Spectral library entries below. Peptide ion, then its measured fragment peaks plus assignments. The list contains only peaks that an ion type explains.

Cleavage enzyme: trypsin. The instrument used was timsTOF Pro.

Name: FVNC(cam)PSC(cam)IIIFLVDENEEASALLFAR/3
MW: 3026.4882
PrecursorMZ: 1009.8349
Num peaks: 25
360.226 9 FLV internal
393.221 21 y3
506.306 58 y4
521.213 17 b4
619.392 42 y5
666.820 18 y12-17^2+
690.425 19 y6
705.297 15 b6
777.457 67 y7
848.497 24 y8
961.389 7 b8-17
977.538 25 y9
978.420 39 b8
1063.509 17 a9
1091.494 86 b9
1106.592 7 y10
1204.584 27 b10
1205.595 28 b10 isotope
1220.621 14 y11
1351.654 9 b11
1447.681 7 y13-17
1464.700 25 y13
1464.728 100 b12
1563.794 28 y14
1563.811 9 b13
ID confidence: firm, 99%

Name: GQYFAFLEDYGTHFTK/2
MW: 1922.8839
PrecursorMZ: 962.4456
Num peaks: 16
349.150 3 b3
395.233 3 y3
468.225 3 a4
496.219 5 b4
514.279 3 y4-18
633.327 3 y5
690.359 7 y6
696.321 3 b6-18
697.292 3 b6-17
714.315 7 b6
853.421 3 y7
938.432 4 b8-18
1210.573 5 y10
1211.566 6 y10 isotope
1357.641 6 y11
1923.887 100 precursor
ID confidence: firm, 99%

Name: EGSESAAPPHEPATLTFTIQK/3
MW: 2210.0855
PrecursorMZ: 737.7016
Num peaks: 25
256.093 2 b3-18
257.158 2 y2-18
274.099 2 b3
332.169 2 PPH internal
361.135 2 GSES internal
385.134 4 b4-18
403.206 2 APPH internal
461.217 1 PPHE internal
472.164 4 b5-18
560.327 6 y10^2+
614.242 3 b7-18
632.252 3 b7
636.369 6 y5
816.931 2 y15-18^2+
850.495 4 y7
904.979 13 y17^2+
951.557 1 y8
1041.527 2 y20^2+
1119.637 9 y10
1385.743 5 y12
1482.793 11 y13
1579.846 100 y14
1650.878 21 y15
1721.915 12 y16
1808.950 26 y17
ID confidence: firm, 99%

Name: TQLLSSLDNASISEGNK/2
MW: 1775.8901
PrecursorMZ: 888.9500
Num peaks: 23
230.111 48 b2
318.175 14 y3
343.194 96 b3
429.208 18 y4-18
447.217 21 y4
456.280 57 b4
525.304 26 b5-18
534.252 100 y5
543.316 18 b5
612.335 13 b6-18
647.333 43 y6
734.366 92 y7
858.448 18 b8
880.440 24 precursor-17^2+
919.453 41 y9
972.501 12 b9
1034.474 89 y10
1147.555 60 y11
1234.588 40 y12
1304.607 11 y13-17
1321.619 98 y13
1434.691 49 y14
1547.800 46 y15
ID confidence: firm, 99%

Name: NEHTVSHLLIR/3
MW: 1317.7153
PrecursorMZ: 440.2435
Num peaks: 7
288.201 26 y2
381.149 18 b3
464.190 16 b4-18
514.366 100 y4
738.462 58 y6
837.534 18 y7
938.574 34 y8
ID confidence: firm, 99%